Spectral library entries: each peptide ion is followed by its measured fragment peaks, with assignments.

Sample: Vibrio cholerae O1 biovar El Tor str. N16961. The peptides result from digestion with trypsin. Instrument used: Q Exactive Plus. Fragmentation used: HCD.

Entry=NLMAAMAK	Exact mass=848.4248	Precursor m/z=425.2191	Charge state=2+
m/z	INTENSITY	ion
104.053	14	imm. M
120.080	5
129.102	15	y1-H2O
130.086	7	y1-NH3
136.075	2
138.091	3
141.102	6
147.112	17	y1
155.117	17
169.133	4
175.089	3	int MA-CO
175.118	5
183.112	25
187.143	2
200.138	100	a2
203.084	10	int MA
211.106	3	b2-NH3
217.135	4
218.149	23	y2
228.133	16	b2
229.100	3
231.112	5
249.122	9
252.133	2
266.149	2
274.121	36	int MAA
277.115	2
278.132	3
286.149	2
297.125	2
300.136	4
303.175	4
317.162	2
322.186	2
325.120	7
326.152	3
329.162	5
342.147	2	b3-NH3
344.162	3
345.157	11	int AAMA
349.188	18	y3
359.172	5	b3
372.189	2
373.189	5
377.165	4
387.184	3
397.188	3
400.198	4
405.160	6	int MAAM
408.190	7
415.197	2
420.225	18	y4
431.176	2
459.265	18
467.193	4
476.197	3
491.262	41	y5
522.316	2
572.349	10
598.236	2
622.302	66	y6
632.285	2	b6
735.387	5	y7
745.370	15
Assignment confidence: 99%